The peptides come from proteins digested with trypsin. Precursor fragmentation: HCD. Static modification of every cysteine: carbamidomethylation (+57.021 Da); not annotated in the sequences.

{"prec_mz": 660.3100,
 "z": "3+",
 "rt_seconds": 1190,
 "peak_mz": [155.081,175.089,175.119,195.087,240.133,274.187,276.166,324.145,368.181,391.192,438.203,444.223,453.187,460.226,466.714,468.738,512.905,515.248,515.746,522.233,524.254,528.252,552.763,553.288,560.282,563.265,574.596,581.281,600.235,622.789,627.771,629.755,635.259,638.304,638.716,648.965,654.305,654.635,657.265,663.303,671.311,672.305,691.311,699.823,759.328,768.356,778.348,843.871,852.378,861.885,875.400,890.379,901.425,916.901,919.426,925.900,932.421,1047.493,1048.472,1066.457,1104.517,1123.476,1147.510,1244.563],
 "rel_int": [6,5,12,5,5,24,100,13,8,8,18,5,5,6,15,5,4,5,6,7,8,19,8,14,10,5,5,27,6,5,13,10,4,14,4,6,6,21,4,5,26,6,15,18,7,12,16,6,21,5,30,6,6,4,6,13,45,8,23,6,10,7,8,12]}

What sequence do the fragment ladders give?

For precursor m/z 660.3100 and charge 3+: neutral mass 1977.908 Da.

y ladder (C-terminus first), start = water + proton (19.018):
y1 175.119: +156.101 = R
y2 276.166: +101.047 = T
y3 391.192: +115.026 = D
y4 528.252: +137.060 = H
y5 691.311: +163.059 = Y
y6 778.348: +87.037 = S
y7 875.400: +97.052 = P
y8 932.421: +57.021 = G
y10 1147.510: +215.089 = a mass that would fit N + T, or Q + S
y11 1244.563: +97.053 = P
Step from the last y ion to MH+: 734.35 = unidentified residues

Here is the b series, read from the N-terminus and starting from a proton (1.007):
b ion 444.223: +443.216 = unidentified residues
b ion 581.281: +137.058 = H
b ion 638.304: +57.023 = G
b ion 1047.493: +409.189 = unidentified residues
b ion 1104.517: +57.024 = G

From b 638.304, y 1244.563 and the neutral mass: 97.06 = P

Sequence with mass gaps: {443.216}HGPP{215.089}GPSYHDTR.

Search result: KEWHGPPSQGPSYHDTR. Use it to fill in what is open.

- KEW: calculated 443.217, observed 443.216
- SQ: calculated 215.091, observed 215.089
Its calculated mass is 1977.908 Da, and the precursor gives 1977.908.

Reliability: confident, 99%
Identified fragments: GP internal = 155.081, y(1) = 175.119, HG internal = 195.087, b(2)-H2O = 240.133, y(2) = 276.166, WH internal = 324.145, b(6)²⁺ = 368.181, y(3) = 391.192, y(7)²⁺ = 438.203, b(3) = 444.223, EWH internal = 453.187, b(8)²⁺ = 460.226, y(8)²⁺ = 466.714, b(9)-H2O²⁺ = 515.248, b(9)-NH3²⁺ = 515.746, y(9)-NH3²⁺ = 522.233, b(9)²⁺ = 524.254, y(4) = 528.252, b(10)²⁺ = 552.763, a(4) = 553.288, b(4)-H2O = 563.265, y(15)³⁺ = 574.596, b(4) = 581.281, y(11)²⁺ = 622.789, b(5) = 638.304, p-H2O³⁺ = 654.305, p-NH3³⁺ = 654.635, y(12)²⁺ = 671.311, y(5) = 691.311, y(13)²⁺ = 699.823, y(14)²⁺ = 768.356, y(6) = 778.348, b(15)-NH3²⁺ = 843.871, b(15)²⁺ = 852.378, y(7) = 875.400, b(8)-H2O = 901.425, y(16)-H2O²⁺ = 916.901, y(8) = 932.421, b(9) = 1047.493, b(10) = 1104.517, y(10) = 1147.510, y(11) = 1244.563